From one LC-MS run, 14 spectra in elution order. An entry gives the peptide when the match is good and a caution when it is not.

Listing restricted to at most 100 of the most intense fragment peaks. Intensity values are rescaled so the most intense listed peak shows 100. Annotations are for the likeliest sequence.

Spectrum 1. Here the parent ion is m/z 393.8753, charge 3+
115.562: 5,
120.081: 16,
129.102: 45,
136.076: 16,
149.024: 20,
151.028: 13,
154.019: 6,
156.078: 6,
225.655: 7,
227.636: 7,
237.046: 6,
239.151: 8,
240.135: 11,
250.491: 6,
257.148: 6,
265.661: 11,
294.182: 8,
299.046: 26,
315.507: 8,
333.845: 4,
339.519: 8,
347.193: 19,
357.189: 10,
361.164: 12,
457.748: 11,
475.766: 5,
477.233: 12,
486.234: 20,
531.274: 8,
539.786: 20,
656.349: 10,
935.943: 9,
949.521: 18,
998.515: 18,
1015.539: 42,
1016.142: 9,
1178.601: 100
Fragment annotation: -
Leading candidate: none found
Precursor neutral mass: 1178.604 Da

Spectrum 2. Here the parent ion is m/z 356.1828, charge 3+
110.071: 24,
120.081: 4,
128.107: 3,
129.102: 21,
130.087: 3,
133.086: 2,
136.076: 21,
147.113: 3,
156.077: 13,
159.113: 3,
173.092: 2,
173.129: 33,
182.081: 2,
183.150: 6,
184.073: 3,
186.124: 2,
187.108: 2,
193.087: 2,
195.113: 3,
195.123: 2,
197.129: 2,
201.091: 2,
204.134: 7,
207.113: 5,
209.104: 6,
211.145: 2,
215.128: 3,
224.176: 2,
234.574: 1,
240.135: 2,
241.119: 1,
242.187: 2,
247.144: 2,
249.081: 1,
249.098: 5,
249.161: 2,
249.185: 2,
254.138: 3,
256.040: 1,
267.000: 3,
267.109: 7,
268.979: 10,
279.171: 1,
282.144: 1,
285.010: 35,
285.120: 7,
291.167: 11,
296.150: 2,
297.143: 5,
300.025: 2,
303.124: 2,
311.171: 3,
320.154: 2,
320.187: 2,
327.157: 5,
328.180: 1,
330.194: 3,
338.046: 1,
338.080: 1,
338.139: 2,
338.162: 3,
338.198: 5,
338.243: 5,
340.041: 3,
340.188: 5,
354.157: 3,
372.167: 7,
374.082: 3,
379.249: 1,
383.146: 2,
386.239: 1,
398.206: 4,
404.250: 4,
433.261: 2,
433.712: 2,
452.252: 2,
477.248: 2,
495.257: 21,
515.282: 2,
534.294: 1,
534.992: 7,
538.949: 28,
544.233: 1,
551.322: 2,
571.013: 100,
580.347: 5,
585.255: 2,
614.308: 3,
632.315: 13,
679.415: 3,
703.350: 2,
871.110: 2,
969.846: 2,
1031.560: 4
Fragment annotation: 156.077: y1; 285.120: y2; 398.206: y3; 495.257: y4; 632.315: y5; 703.350: y6; 433.712: y7(2+); 267.109: y2-H2O; 477.248: y4-H2O; 614.308: y5-H2O; 173.129: a2; 340.188: int(PIE); 372.167: int(YAH); 110.071: imm(H); 136.076: imm(Y)
Leading candidate: SLYAHPIEH
Assignment confidence: confident, 99%
Precursor error: +2.1 ppm
Backbone bonds with an ion: 7 of 8
Precursor neutral mass: 1065.527 Da

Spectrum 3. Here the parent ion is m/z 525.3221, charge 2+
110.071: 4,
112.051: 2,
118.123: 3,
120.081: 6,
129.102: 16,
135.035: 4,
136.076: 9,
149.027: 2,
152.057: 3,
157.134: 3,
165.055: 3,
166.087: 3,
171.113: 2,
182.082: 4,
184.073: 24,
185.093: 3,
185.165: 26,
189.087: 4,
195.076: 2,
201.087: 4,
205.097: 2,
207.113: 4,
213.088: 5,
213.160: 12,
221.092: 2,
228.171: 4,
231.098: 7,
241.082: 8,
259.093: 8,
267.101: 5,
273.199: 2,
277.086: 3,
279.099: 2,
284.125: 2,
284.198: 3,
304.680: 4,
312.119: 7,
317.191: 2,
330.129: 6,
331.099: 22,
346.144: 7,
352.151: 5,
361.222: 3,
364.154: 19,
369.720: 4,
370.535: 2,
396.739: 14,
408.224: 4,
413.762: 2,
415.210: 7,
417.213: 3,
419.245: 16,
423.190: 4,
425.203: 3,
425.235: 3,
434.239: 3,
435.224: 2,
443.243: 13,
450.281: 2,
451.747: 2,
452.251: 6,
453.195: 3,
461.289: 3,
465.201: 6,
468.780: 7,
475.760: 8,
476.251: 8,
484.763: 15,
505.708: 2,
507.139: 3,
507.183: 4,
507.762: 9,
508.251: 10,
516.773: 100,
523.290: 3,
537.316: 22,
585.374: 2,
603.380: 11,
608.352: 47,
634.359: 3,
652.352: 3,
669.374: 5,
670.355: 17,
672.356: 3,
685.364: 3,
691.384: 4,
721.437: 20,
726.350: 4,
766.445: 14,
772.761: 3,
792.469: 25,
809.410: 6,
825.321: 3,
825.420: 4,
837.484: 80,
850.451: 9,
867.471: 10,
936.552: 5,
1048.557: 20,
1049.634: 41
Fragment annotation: 603.380: y5; 766.445: y6; 837.484: y7; 419.245: y7(2+); 936.552: y8; 468.780: y8(2+); 213.160: b2; 284.198: b3; 129.102: y1-H2O; 585.374: y5-H2O; 185.165: a2; 1049.634: parent; 435.224: int(AYSL); 136.076: imm(Y)
Leading candidate: IVAYSLKQK
Assignment confidence: leaning, 70%
Precursor neutral mass: 1048.630 Da
Likely also present: EEALASKRF (2+), giving 166.087: y1; 259.093: b2; 330.129: b3; 450.281: y3; 537.316: y4; 608.352: y5; 721.437: y6; 792.469: y7

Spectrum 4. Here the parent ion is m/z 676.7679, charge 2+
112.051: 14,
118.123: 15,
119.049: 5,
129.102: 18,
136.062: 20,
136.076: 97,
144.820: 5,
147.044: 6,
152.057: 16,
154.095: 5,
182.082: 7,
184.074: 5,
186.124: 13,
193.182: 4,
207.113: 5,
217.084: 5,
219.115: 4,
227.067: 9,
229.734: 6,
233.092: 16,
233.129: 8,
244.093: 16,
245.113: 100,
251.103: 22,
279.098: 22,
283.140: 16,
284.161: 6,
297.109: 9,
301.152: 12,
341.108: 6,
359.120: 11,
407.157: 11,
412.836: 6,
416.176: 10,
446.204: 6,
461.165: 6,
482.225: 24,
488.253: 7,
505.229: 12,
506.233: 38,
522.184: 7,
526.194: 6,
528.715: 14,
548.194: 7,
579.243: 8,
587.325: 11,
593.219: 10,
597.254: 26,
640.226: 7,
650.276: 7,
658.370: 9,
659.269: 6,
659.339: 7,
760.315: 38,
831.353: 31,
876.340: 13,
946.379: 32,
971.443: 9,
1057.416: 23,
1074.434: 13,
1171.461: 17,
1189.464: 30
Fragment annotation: -
Leading candidate: unassigned
Precursor neutral mass: 1351.521 Da

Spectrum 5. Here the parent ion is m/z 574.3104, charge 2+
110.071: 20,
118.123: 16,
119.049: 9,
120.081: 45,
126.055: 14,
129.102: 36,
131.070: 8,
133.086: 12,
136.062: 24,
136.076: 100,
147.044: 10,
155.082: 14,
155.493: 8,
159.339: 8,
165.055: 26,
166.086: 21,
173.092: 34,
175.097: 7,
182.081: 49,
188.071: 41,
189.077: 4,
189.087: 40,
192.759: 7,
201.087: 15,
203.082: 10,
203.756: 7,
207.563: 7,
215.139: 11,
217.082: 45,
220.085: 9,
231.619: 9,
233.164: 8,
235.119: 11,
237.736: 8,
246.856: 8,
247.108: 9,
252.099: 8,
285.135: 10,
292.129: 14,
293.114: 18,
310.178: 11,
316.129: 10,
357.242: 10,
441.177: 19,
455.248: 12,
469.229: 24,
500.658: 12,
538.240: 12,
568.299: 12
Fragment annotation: -
Leading candidate: unassigned
Precursor neutral mass: 1146.606 Da

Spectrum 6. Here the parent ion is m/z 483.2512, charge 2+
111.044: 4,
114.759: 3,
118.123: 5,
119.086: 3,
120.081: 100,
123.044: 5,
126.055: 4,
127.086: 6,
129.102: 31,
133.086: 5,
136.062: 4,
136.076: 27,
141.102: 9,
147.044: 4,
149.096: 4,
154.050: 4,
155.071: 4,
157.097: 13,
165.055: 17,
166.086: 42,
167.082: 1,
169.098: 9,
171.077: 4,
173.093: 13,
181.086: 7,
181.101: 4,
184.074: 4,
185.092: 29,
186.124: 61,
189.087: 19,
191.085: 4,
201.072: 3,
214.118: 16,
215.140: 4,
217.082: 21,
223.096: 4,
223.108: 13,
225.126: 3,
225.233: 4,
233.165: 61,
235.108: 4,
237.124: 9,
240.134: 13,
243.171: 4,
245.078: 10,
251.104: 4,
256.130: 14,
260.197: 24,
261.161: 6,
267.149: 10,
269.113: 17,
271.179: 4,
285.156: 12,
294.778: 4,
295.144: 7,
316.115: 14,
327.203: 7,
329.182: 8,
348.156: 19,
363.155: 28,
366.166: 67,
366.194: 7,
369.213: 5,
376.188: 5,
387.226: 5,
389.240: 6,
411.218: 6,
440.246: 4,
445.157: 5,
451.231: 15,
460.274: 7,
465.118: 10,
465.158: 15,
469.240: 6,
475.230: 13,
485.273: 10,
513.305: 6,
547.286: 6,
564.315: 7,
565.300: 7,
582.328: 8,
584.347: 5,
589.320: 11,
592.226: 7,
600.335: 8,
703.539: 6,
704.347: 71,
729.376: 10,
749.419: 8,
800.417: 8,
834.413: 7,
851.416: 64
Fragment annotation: 166.086: y1; 237.124: y2; 366.166: y3; 513.305: b5; 600.335: b6; 729.376: b7; 800.417: b8; 348.156: y3-H2O; 582.328: b6-H2O; 120.081: imm(F)
Leading candidate: KDIVGSEAF
Assignment confidence: tentative, 55%
Precursor neutral mass: 964.488 Da

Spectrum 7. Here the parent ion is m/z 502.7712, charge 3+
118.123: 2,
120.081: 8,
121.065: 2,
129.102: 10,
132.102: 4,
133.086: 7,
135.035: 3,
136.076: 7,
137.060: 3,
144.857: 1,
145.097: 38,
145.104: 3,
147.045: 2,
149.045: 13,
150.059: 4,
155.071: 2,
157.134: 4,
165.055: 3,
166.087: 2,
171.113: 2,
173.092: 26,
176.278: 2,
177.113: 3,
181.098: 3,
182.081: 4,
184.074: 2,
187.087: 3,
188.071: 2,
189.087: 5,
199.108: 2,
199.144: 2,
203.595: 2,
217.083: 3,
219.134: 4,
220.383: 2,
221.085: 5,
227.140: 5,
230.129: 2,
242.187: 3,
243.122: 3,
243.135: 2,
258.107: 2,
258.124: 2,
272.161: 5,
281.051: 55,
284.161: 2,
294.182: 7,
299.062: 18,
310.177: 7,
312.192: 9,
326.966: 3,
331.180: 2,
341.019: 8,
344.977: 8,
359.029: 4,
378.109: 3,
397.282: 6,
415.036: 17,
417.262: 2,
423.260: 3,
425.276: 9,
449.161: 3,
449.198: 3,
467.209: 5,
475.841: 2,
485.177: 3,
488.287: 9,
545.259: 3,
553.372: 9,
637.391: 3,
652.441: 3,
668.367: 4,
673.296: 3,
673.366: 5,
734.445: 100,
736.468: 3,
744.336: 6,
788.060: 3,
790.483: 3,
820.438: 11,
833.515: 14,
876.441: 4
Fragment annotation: -
Leading candidate: no reliable match
Precursor neutral mass: 1505.292 Da
A peptide near this m/z would explain some peaks: TAVPTLLKY (2+), giving 173.092: b2; 182.081: y1; 272.161: b3; 310.177: y2; 423.260: y3; 637.391: y5; 734.445: y6; 833.515: y7

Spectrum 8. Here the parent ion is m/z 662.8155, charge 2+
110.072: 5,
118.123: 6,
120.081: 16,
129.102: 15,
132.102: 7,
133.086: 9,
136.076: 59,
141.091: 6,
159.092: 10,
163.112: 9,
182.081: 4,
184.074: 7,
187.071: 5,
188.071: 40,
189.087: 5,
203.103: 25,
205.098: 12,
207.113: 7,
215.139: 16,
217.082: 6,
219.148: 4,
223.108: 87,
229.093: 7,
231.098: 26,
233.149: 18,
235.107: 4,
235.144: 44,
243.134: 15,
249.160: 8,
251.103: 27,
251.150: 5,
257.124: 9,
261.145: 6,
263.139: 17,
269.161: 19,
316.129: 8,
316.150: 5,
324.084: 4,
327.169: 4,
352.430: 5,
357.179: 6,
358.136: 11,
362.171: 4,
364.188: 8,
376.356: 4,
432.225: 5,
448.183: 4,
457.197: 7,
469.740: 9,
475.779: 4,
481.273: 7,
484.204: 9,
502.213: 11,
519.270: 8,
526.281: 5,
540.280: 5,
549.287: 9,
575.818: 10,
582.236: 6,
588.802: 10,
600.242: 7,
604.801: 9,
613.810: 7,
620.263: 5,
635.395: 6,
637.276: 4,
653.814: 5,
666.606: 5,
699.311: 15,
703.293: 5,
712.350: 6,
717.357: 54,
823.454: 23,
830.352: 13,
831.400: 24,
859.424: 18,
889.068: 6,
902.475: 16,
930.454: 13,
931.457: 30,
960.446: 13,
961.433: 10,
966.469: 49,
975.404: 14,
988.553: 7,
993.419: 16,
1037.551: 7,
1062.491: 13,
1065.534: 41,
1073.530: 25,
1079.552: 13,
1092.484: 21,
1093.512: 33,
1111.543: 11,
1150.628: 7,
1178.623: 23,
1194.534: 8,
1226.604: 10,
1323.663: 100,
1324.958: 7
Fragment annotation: 132.102: y1; 233.149: y2; 931.457: y8; 1062.491: y9; 263.139: b2; 830.352: b7; 993.419: b8; 1092.484: b9; 215.139: y2-H2O; 975.404: b8-H2O; 235.144: a2; 653.814: parent-H2O(2+); 110.072: imm(H); 136.076: imm(Y)
Leading candidate: VYMPDHSYVTI
Assignment confidence: fairly confident, 95%
Precursor error: -0.4 ppm
Backbone bonds with an ion: 6 of 10
Precursor neutral mass: 1323.616 Da

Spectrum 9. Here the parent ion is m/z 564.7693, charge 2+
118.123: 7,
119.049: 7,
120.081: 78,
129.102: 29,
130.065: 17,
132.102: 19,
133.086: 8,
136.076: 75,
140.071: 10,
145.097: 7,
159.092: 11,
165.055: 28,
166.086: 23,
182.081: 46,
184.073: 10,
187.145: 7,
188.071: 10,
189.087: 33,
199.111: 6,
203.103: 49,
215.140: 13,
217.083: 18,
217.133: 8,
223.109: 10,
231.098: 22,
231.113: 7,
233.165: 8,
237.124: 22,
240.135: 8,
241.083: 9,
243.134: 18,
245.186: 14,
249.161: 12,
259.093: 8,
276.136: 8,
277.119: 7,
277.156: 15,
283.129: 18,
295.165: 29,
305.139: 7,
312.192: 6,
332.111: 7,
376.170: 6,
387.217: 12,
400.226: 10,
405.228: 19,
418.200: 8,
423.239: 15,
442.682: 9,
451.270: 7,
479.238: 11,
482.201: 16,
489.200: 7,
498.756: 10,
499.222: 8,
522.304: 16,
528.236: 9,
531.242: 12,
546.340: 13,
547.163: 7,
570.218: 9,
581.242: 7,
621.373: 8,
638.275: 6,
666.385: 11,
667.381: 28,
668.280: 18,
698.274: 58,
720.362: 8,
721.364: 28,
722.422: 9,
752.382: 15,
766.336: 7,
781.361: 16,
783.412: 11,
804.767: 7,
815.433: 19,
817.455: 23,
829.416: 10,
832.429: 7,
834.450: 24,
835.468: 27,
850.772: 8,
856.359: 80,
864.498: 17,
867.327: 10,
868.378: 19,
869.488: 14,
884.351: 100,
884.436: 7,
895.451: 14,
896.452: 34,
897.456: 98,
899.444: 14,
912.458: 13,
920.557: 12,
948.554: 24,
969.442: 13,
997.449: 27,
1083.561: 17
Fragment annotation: 132.102: y1; 245.186: y2; 912.458: y7; 217.083: b2; 570.218: b5; 698.274: b6; 884.351: b7; 442.682: b7(2+); 997.449: b8; 499.222: b8(2+); 867.327: b7-NH3; 189.087: a2; 856.359: a7; 969.442: a8; 159.092: imm(W)
Leading candidate: SESEHQWLL
Assignment confidence: leaning, 80%
Precursor neutral mass: 1127.524 Da

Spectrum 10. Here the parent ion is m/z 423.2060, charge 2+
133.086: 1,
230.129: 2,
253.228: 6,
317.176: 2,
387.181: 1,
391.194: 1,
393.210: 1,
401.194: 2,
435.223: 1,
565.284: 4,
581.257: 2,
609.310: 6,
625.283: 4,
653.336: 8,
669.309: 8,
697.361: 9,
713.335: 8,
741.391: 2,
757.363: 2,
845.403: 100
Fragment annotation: -
Leading candidate: not identified
Precursor neutral mass: 844.397 Da

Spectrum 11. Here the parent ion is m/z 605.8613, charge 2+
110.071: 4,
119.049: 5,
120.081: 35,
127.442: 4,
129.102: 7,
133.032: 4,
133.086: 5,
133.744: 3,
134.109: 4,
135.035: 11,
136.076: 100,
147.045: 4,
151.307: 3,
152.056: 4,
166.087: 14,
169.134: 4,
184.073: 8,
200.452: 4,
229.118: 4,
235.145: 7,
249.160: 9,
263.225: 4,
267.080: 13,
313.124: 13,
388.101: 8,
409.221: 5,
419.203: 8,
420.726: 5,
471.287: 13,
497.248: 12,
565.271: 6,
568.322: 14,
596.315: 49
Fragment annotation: -
Leading candidate: unidentified
Precursor neutral mass: 1209.708 Da

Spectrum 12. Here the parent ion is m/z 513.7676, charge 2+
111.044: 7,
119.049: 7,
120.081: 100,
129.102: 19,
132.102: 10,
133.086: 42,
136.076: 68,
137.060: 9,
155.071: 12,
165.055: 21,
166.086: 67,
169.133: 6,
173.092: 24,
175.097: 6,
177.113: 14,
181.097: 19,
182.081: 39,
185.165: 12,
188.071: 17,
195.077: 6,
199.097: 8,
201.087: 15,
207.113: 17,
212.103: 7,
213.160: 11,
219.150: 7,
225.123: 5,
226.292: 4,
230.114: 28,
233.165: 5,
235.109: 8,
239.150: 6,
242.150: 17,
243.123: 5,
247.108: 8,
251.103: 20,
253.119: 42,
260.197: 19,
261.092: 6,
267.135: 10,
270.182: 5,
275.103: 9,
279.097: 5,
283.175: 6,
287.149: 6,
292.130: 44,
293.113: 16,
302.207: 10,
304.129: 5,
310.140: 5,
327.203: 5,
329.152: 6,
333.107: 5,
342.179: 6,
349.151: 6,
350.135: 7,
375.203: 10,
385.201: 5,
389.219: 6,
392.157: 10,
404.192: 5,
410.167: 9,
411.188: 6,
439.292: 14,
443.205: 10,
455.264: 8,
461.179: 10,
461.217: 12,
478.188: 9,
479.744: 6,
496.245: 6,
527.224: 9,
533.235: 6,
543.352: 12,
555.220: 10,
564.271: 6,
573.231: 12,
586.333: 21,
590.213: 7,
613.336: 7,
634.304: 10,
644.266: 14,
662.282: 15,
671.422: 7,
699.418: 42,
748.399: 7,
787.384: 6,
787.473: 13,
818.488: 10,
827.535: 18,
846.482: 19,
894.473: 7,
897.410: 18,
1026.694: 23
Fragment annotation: -
Leading candidate: unknown
Precursor neutral mass: 1025.521 Da

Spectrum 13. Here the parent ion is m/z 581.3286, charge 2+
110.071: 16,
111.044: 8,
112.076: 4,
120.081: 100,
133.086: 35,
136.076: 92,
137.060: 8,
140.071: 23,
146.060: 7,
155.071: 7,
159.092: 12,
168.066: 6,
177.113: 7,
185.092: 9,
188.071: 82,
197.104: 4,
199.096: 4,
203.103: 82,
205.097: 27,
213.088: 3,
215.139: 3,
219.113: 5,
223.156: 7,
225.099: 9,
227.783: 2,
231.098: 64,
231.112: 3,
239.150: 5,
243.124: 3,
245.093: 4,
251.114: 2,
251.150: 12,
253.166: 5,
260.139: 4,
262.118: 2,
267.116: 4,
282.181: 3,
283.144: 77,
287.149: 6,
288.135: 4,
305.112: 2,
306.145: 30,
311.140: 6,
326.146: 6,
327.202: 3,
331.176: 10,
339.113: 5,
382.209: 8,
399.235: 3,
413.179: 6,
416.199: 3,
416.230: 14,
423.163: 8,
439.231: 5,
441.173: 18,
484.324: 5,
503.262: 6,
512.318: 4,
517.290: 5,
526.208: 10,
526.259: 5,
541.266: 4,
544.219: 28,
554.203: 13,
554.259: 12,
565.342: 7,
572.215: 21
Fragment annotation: -
Leading candidate: no confident match
Precursor neutral mass: 1160.643 Da

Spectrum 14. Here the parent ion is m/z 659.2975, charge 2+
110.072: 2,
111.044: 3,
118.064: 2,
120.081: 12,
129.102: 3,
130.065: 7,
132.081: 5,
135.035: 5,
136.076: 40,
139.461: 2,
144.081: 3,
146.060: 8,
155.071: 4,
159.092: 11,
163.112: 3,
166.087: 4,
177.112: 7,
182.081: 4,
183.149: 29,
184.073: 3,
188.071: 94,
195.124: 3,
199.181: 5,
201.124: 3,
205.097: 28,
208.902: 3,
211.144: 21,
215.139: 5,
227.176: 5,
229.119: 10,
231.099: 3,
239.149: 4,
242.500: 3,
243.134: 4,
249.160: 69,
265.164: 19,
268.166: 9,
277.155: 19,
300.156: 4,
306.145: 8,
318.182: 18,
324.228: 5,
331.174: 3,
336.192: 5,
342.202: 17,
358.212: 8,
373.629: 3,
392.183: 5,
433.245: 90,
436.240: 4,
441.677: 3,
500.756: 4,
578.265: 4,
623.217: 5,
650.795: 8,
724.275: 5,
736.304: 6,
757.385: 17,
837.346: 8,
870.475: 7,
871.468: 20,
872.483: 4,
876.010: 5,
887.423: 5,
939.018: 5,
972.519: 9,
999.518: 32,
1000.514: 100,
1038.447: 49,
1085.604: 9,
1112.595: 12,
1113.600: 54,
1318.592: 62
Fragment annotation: -
Leading candidate: no confident match
Precursor neutral mass: 1316.580 Da

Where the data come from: The sample originates from Homo sapiens. The sample: material: primary tumor tissue (sigmoid colon); clinical group: colon adenocarcinoma; extract: HLA class I peptides (W6/32 immunoprecipitation). No enzymatic digestion preceded the measurement of these peptides. Analysis was carried out on Orbitrap Ascend.